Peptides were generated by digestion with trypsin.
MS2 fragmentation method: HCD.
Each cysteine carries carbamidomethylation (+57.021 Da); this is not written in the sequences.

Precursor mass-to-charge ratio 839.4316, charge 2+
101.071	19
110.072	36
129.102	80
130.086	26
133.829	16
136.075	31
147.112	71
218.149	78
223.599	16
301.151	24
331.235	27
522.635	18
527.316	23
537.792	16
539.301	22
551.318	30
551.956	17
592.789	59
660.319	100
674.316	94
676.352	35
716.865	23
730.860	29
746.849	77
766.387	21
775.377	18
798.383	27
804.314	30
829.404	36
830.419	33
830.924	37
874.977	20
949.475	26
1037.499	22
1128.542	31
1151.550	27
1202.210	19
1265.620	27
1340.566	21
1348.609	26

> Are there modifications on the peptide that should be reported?
No, none to report.

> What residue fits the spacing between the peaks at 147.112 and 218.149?
gap=71.037; residue=alanine (A); residue mass=71.037

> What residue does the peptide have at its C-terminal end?
Lysine (K).

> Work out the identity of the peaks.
{"y1": 147.112, "y2": 218.149, "y3": 331.235, "y5": 551.318, "y7": 829.404, "y9": 1037.499, "y10": 1151.550, "y14²⁺": 775.377, "b3": 301.151, "b5": 527.316, "b11²⁺": 592.789, "b12²⁺": 674.316, "b13²⁺": 730.860, "b14²⁺": 766.387, "y1-H2O": 129.102, "y1-NH3": 130.086, "prec-H2O²⁺": 830.419, "prec-NH3²⁺": 830.924, "imm. H": 110.072, "imm. Y": 136.075}

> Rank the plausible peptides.
#1 KGDLLNAHYDGYLAK | confident

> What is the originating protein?
Peptidyl-prolyl cis-trans isomerase FKBP7 (FKBP7, Q9Y680), residues 52 to 66.

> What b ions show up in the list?
b3, b5, b11, b12, b13 and b14.